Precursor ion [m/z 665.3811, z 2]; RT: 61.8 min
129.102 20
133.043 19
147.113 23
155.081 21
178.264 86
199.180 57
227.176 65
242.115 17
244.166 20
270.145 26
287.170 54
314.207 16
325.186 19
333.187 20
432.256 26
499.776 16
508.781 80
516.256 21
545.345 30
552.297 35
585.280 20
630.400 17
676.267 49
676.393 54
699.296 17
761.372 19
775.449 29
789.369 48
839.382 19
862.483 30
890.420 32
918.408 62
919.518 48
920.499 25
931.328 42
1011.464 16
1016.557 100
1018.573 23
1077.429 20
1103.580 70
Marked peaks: y3 = 333.19; y4 = 432.26; y5 = 545.35; y7 = 775.45; y8 = 862.48; y10 = 1016.56; y10²⁺ = 508.78; y11 = 1103.58; y11²⁺ = 552.30; b2 = 227.18; b3 = 314.21; y10-H2O²⁺ = 499.78; a2 = 199.18; int. PG = 155.08; int. SPG = 242.12
Top hit: LLSPGSVMLVSAR - very strong
Modified residues: none; Formula: C58H104N16O17S; Calculated mass: 1328.7486 Da; Matched intensity: 43%; Cleavages seen: 7 of 12; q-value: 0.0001; Protein: Sepiapterin reductase (Spr, Q64105); Neutral mass: 1328.748 Da; Order not shown by the fragments: P4-G5, V7-M8, S11-R13

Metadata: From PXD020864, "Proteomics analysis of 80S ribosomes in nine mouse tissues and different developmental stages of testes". The specimen is from Mus musculus. Recorded for this sample: material: brain; time: adult; extract: 80S ribosome (monosome) proteins. Peptides were generated by digestion with trypsin. Instrument = Orbitrap Fusion Lumos; fragmentation = HCD.